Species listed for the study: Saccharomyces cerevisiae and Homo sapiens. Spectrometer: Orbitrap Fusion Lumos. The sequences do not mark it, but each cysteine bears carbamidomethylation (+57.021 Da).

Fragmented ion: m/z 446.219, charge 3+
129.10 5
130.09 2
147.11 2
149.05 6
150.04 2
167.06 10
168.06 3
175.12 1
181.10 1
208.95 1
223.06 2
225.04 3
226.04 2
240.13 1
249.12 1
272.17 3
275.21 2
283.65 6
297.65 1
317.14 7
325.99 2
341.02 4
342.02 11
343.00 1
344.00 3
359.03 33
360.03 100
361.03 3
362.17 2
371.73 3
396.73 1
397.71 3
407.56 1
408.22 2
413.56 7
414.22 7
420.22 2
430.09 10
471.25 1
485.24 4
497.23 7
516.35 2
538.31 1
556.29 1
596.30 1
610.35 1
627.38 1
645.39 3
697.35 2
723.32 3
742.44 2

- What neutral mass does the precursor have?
  1335.635 Da, which is the difference m/z − 1.00728 multiplied by 3.

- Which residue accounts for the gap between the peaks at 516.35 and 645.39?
  Measured gap 129.04 versus residue mass 129.04: a match to glutamate (E).

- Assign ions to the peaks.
  147.11: y1 +K
275.21: y2 +K
516.35: y4 +IQ
645.39: y5 +E
742.44: y6 +P
371.73: y6 2+
317.14: b2 +RC
129.10: y1-H2O
130.09: y1-NH3
627.38: y5-H2O
497.23: b4-H3PO4
249.12: b4-H3PO4 2+
297.65: b5-H3PO4 2+
723.32: b6-H3PO4
362.17: b6-H3PO4 2+
413.56: p-H3PO4 3+

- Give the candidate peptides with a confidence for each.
  RCPT[Phospho]PEIQKK, 99%

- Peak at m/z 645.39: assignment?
  The identity of the m/z 645.39 peak is y5: the last 5 residues (EIQKK), charge 1+.

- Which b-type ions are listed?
  b2.